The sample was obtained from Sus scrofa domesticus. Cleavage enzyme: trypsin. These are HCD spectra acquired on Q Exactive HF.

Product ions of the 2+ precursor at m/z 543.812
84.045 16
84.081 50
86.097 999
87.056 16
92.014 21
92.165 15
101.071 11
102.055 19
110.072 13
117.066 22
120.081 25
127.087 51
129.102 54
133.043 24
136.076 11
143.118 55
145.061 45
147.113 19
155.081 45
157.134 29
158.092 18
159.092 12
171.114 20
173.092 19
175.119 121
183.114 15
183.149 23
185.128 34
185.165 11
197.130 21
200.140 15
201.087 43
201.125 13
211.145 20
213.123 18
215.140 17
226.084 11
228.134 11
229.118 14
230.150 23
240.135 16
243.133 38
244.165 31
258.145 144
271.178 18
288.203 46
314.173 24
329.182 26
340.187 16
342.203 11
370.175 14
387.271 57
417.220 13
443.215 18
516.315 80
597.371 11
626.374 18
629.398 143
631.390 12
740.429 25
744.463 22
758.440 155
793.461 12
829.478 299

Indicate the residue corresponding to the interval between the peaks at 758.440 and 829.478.
The interval measures 71.038 and matches alanine (A), residue mass 71.037.

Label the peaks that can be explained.
175.119 y1 | 288.203 y2 | 387.271 y3 | 516.315 y4 | 629.398 y5 | 758.440 y6 | 829.478 y7 | 145.061 b2 | 258.145 b3 | 329.182 b4 | 158.092 y1-NH3 | 271.178 y2-NH3 | 740.429 y6-H2O | 240.135 b3-H2O | 117.066 a2 | 230.150 a3 | 143.118 int GI-CO | 157.134 int IA-CO | 171.114 int GI | 173.092 int AE-CO | 185.128 int IA | 201.087 int AE | 201.125 int EV-CO | 215.140 int EL-CO | 229.118 int EV | 243.133 int EL | 314.173 int IAE | 342.203 int LEV | 443.215 int AELE | 84.045 E-H2O immonium | 86.097 L/I immonium | 102.055 E immonium

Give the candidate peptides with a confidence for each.
SGIAELEVLR
Confidence: 99%
Lower-ranked matches: n/a